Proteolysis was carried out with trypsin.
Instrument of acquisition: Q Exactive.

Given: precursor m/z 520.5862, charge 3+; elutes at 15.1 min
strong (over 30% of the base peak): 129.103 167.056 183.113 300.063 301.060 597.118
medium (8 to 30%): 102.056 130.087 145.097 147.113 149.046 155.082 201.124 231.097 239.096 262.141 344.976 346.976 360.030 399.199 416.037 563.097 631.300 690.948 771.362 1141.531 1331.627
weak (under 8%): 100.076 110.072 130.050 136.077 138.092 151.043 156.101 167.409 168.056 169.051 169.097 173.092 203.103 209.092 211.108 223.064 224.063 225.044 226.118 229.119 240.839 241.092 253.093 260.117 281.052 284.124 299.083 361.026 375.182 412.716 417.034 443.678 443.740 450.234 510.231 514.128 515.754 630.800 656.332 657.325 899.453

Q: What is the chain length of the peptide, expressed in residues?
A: The peptide is 13 residues long.

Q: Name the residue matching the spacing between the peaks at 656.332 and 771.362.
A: Delta = 115.030; match: aspartate (D) (residue mass 115.027).

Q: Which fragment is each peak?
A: 147.113 (y1); 262.141 (y2); 399.199 (y3); 656.332 (y5); 771.362 (y6); 899.453 (y7); 450.234 (y7 2+); 515.754 (y8 2+); 630.800 (y10 2+); 1331.627 (y11); 229.119 (b2); 129.103 (y1-H2O); 130.087 (y1-NH3); 510.231 (y4-H2O); 1141.531 (y9-H2O); 211.108 (b2-H2O); 102.056 (a1); 201.124 (a2); 110.072 (Imm-H)

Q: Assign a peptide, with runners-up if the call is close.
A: EVATEMKDKEHDK, high

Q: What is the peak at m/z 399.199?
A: The peak at m/z 399.199 belongs to y3, i.e. the last 3 residues (HDK), charge 1+.